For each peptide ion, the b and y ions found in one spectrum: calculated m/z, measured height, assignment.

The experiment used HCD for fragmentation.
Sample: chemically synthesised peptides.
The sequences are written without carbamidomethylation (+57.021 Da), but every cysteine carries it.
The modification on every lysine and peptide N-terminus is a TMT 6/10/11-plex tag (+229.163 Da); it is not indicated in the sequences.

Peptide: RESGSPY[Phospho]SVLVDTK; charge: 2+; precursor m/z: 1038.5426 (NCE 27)
376.28	15	y1
386.27	11	b1
477.32	100	y2
515.31	7	b2
592.35	19	y3
602.35	6	b3
659.37	5	b4
691.42	7	y4
746.40	22	b5
800.38	2	b12²⁺
804.50	7	y5
1272.58	2	b9
1330.69	11	y9
1385.67	3	b10
1484.73	6	b11
1561.77	2	y12
1599.76	24	b12

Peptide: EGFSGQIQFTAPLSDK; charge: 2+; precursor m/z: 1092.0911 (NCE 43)
359.21	46	b1
376.28	100	y1
416.23	36	b2
491.30	14	y2
563.30	33	b3
578.33	25	y3
650.33	22	b4
691.42	4	y4
707.36	21	b5
788.47	37	y5
835.41	59	b6
859.51	9	y6
948.50	16	b7
960.56	4	y7
1076.56	12	b8
1107.62	2	y8
1223.63	4	b9
1324.67	2	b10

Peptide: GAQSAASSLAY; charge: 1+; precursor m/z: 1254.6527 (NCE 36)
287.19	25	b1
358.23	44	b2
486.29	69	b3
573.32	95	b4
644.36	100	b5
715.39	68	b6
802.43	67	b7
889.46	66	b8
1002.54	25	b9
1073.58	15	b10

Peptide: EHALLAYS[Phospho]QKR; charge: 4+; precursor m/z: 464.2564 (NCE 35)
175.12	14	y1
248.64	100	b2²⁺
266.69	3	y2²⁺
284.16	63	b3²⁺
330.72	9	y3²⁺
340.70	23	b4²⁺
359.21	41	b1
397.24	7	b5²⁺
414.22	1	y4²⁺
432.76	1	b6²⁺
496.27	95	b2
531.27	5	y6²⁺
567.31	67	b3
587.81	8	y7²⁺
644.35	3	y8²⁺
680.39	12	b4

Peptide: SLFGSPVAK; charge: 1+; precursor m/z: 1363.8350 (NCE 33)
317.20	11	b1
376.28	38	y1
430.29	18	b2
447.31	38	y2
577.35	21	b3
634.38	20	b4
643.43	100	y4
721.41	53	b5
730.47	21	y5
787.49	28	y6
818.46	3	b6
917.53	35	b7
934.56	20	y7
988.57	26	b8
1047.64	12	y8